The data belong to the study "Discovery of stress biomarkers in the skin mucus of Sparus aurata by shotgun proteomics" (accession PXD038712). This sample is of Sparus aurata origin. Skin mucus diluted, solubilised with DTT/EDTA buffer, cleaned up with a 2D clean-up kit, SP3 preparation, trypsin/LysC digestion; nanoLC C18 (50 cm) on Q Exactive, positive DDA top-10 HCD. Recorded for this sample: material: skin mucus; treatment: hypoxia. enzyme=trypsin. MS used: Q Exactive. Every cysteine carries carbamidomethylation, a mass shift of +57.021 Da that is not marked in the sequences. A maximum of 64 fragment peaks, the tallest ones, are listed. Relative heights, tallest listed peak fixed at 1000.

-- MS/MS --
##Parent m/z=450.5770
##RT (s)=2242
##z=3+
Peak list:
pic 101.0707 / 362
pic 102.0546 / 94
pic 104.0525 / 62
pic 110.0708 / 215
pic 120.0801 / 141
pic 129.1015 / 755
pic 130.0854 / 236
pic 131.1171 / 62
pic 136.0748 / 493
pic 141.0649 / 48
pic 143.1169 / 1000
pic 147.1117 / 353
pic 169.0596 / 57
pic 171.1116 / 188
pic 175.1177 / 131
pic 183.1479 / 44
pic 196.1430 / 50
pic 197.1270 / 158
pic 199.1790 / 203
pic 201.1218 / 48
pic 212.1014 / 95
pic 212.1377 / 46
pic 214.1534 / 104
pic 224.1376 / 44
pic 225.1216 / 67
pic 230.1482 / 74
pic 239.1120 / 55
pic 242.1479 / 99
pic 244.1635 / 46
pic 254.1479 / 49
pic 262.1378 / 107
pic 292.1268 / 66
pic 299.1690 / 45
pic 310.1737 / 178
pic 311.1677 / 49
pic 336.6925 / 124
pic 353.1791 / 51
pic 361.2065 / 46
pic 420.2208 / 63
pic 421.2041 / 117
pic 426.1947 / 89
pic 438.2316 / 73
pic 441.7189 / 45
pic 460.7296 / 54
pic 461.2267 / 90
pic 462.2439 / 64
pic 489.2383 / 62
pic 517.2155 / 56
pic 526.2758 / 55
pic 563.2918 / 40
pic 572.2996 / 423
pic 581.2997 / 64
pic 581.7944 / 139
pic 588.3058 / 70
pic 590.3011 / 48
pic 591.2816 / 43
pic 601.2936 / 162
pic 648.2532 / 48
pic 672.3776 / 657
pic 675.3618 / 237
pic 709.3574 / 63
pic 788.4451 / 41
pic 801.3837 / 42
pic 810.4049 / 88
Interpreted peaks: 147.1117 is y1 +K | 262.1378 is y2 +D | 361.2065 is y3 +V | 572.2996 is y5 +PN | 709.3574 is y6 +H | 810.4049 is y7 +T | 526.2758 is y9++ +LQ | 590.3011 is y10++ +Q | 171.1116 is b2 +GL | 299.1690 is b3 +Q | 129.1015 is y1-H2O | 130.0854 is y1-NH3 | 460.7296 is y8-H2O++ | 581.2997 is y10-H2O++ | 581.7944 is y10-NH3++ | 143.1169 is a2 | 675.3618 is p++ | 311.1677 is internal PNV | 426.1947 is internal PNVD | 101.0707 is Imm-Q | 110.0708 is Imm-H
Peptide: GLQLQTHPNVDK (prob. 0.99)
Modifications: none | Calculated mass: 1348.7099 Da | Mass error: -0.5 ppm | Explained intensity: 51% | Protein: Coatomer subunit delta (ARCN1, A0A671UKN7) | Residues: 335-346 | Protein's organism: Sparus aurata | Measured neutral mass: 1348.709 Da | Residues whose order the peaks leave open: G1-L2, L4-Q5, P8-N9